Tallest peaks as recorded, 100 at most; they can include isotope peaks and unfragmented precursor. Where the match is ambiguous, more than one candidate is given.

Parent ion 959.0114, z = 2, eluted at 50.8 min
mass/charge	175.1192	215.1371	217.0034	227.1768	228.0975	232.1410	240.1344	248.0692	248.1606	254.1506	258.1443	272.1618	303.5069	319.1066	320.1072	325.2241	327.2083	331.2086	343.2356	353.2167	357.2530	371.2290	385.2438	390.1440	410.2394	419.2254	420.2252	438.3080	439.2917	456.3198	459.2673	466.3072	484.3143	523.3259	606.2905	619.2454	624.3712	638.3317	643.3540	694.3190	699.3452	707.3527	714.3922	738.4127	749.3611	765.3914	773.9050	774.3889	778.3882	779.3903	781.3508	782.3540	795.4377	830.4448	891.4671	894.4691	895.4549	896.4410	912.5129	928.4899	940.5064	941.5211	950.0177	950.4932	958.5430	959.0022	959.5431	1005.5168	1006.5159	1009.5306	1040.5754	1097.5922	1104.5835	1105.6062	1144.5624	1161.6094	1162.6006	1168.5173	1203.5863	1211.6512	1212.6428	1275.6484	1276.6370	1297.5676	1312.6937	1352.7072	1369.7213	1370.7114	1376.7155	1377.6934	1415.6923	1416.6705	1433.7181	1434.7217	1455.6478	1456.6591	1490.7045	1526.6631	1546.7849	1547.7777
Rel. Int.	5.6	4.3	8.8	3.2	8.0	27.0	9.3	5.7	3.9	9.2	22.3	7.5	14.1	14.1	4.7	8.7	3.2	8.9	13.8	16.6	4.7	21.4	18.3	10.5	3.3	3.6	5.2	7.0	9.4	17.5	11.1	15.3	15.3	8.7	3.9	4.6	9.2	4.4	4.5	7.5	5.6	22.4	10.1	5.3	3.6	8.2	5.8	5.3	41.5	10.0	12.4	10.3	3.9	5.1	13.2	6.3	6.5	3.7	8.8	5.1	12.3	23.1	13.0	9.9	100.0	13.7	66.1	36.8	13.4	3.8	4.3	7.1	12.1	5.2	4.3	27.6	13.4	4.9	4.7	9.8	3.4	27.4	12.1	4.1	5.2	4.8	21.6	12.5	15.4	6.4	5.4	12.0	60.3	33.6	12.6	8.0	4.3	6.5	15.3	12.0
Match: VGTLLGTNGVNIATM(ox)QVGR
Conf.: fairly high
Mods: oxidation on M15; Calculated monoisotopic mass: 1916.0149 Da; Matched intensity: 58%; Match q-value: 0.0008; Precursor neutral mass: 1916.008 Da; Stretches of unproven order: V1-T3, G6-T7, T14-M15
Peak identities: 175.1192 (y1), 215.1371 (int TL), 227.1768 (int LL), 232.1410 (y2), 240.1344 (b3-18), 254.1506 (int GTL-18), 258.1443 (b3), 272.1618 (int GTL), 331.2086 (y3), 343.2356 (a4), 353.2167 (b4-18), 371.2290 (b4), 385.2438 (int GTLL), 456.3198 (a5), 459.2673 (y4), 466.3072 (b5-18), 484.3143 (b5), 523.3259 (b6-18), 624.3712 (b7-18), 638.3317 (y12^2), 643.3540 (y6-64), 707.3527 (y6), 714.3922 (y7-64), 738.4127 (b8-18), 765.3914 (y15-17^2), 773.9050 (y15^2), 778.3882 (y7), 779.3903 (y7 13C), 795.4377 (b9-18), 830.4448 (y16^2), 891.4671 (y8), 912.5129 (b10), 941.5211 (y9-64), 950.0177 (parent-18^2), 950.4932 (parent-17^2), 1005.5168 (y9), 1006.5159 (y9 13C), 1009.5306 (b11-17), 1104.5835 (y10), 1161.6094 (y11), 1211.6512 (y12-64), 1275.6484 (y12), 1312.6937 (y13-64), 1369.7213 (y14-64), 1415.6923 (y14-18), 1433.7181 (y14), 1434.7217 (y14 13C), 1546.7849 (y15), 1547.7777 (y15 13C)

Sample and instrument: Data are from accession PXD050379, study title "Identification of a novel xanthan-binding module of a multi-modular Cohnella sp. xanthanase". Source species: Cohnella sp. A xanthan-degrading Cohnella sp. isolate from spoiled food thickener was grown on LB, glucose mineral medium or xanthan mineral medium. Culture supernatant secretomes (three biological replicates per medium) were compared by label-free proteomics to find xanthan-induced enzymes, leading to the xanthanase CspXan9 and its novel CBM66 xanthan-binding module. Sample conditions: strain: 56 VKM B-36720; genome: JAZDQE000000000; material: culture supernatant (secretome); extract: in-gel tryptic digest. Proteolysis: trypsin. The spectra come from Q Exactive HF, and fragmentation was by HCD.